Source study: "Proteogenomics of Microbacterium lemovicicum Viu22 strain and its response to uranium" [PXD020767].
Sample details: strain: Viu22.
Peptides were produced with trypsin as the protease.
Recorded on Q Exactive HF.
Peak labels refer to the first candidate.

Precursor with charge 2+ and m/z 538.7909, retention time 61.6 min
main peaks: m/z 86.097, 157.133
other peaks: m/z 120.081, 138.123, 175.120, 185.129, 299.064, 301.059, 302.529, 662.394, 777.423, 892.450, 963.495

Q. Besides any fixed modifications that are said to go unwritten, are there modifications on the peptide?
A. No.

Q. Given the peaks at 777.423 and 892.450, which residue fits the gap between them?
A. gap=115.027; residue=aspartate (D); residue mass=115.027

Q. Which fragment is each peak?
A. imm. L/I = 86.10 | imm. F = 120.08 | a2 = 157.13 | y1 = 175.12 | b2 = 185.13 | y5 = 662.39 | y6 = 777.42 | y7 = 892.45 | y8 = 963.50

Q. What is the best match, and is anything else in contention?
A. IADDFVQIR (confidence 0.99)